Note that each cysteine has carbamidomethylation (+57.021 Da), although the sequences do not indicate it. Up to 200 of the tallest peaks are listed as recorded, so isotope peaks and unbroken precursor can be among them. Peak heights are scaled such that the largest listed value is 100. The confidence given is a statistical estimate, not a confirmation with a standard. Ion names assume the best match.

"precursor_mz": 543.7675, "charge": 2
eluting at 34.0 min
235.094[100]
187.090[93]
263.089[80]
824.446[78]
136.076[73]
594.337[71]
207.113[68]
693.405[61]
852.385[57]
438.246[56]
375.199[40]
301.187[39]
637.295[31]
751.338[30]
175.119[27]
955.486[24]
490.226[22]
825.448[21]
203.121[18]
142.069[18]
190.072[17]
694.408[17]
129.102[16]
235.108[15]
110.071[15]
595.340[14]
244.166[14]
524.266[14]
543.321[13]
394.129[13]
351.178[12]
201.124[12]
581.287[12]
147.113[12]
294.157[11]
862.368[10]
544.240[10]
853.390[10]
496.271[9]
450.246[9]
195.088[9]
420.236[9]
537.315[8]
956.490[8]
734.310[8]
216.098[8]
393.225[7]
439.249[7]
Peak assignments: y1 at 147.11; y2 at 244.17; y3 at 301.19; y4 at 438.25; y5 at 537.32; y6 at 594.34; y7 at 693.41; y8 at 824.45; y9 at 955.49; b2 at 263.09; b3 at 394.13; y1-H2O at 129.10; y4-H2O at 420.24; a2 at 235.09; int. HG at 195.09; int. GVH at 294.16; int. GVHG at 351.18; int. VGVH at 393.23; immonium H at 110.07; y4 M+1 at 439.25; y6 M+1 at 595.34; y7 M+1 at 694.41; y8 M+1 at 825.45; y9 M+1 at 956.49
Best match: MMMVGVHGPK, probability 99%
Calculated mass: 1085.5184 Da | Precursor error: +1.9 ppm | Intensity explained: 53% | Backbone bonds with an ion: 9 of 9 | Source protein: Filamin-C (FLNC, Q14315) | Species: Homo sapiens | Observed mass: 1085.520 Da | Order not fixed by the main ion series: none

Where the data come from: Source species: Homo sapiens. Recorded for this sample: clinical group: histologically normal; time: adult; material: urinary bladder; extract: basic reversed-phase peptide fractionation; method: basic reversed-phase fractionation, LTQ Orbitrap Elite; fraction: 19. Tandem mass spectra were obtained by HCD.